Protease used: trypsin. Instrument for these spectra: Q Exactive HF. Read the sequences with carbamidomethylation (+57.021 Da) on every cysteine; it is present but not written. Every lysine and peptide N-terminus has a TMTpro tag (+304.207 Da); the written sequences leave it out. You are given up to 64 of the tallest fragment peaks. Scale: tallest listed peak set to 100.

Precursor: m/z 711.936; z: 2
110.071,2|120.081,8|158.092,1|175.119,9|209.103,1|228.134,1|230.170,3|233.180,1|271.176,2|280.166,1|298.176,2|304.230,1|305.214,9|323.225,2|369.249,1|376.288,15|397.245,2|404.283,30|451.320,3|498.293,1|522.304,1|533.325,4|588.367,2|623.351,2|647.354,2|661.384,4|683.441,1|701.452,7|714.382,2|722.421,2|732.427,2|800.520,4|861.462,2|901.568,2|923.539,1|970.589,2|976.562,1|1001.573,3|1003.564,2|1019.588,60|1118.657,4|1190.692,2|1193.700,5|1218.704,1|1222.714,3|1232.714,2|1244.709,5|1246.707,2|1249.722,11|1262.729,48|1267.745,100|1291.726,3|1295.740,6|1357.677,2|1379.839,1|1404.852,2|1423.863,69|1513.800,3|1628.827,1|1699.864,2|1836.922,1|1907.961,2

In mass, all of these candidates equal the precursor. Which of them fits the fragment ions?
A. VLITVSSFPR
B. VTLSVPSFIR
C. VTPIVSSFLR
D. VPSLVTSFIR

Answer: D, VPSLVTSFIR. Number of matched b and y ions: 3 for A, 5 for B, 5 for C and 10 for D.

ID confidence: high, 99%
Fragment ions: 120.08 Imm-F, 158.09 y1-NH3, 175.12 y1, 271.18 y2-NH3, 280.17 internal PSL-H2O, 298.18 internal PSL, 305.21 intact tag, 376.29 a1, 397.25 internal PSLV, 404.28 b1, 498.29 internal PSLVT, 522.30 y4, 588.37 b3, 623.35 y5, 683.44 b4-H2O, 701.45 b4, 722.42 y6, 800.52 b5, 901.57 b6, 970.59 b7-H2O, 1001.57 y9-H2O, 1019.59 y9